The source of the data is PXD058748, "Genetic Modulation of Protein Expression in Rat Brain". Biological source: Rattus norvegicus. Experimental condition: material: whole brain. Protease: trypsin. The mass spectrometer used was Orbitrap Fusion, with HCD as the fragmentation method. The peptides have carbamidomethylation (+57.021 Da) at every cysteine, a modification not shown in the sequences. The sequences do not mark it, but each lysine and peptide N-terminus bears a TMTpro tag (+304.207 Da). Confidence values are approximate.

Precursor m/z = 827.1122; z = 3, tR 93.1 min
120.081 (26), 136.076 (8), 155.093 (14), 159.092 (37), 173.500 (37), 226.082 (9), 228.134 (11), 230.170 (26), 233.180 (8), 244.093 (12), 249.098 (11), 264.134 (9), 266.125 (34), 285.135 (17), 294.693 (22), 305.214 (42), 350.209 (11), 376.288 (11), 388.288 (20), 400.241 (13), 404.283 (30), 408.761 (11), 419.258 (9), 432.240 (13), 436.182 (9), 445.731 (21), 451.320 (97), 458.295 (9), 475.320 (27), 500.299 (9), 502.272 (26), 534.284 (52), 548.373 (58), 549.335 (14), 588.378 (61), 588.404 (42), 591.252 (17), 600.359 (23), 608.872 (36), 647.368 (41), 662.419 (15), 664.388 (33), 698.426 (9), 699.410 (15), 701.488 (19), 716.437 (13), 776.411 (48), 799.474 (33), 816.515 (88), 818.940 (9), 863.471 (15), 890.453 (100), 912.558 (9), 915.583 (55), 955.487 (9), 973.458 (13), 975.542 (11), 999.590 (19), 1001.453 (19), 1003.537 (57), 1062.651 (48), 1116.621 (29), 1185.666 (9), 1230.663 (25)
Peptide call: NDIENILNWSIM[+15.9949]QHK
P(correct): 0.99
Other contenders: none
Modifications: oxidation on M12
Chemical formula: C97[13C]14H177N25[15N]4O32S
Theoretical neutral mass: 2478.3186 Da
Bonds covered: 12 of 14
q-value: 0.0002
Precursor neutral mass: 2478.315 Da
Residues whose order the peaks leave open: W9-I11
Explained peaks: 159.092: immonium W, 294.693: y2²⁺, 305.214: intact tag, 350.209: y3-NH3²⁺, 400.241: y4-CH4SO²⁺, 419.258: b1, 432.240: y4²⁺, 451.320: y1, 534.284: b2, 588.378: y2, 647.368: b3, 698.426: y3-H2O, 699.410: y3-NH3, 716.437: y3, 776.411: b4, 799.474: y4-CH4SO, 863.471: y4, 890.453: b5, 912.558: y5-CH4SO, 975.542: a6, 999.590: y6-CH4SO, 1003.537: b6, 1116.621: b7, 1185.666: y7-CH4SO, 1230.663: b8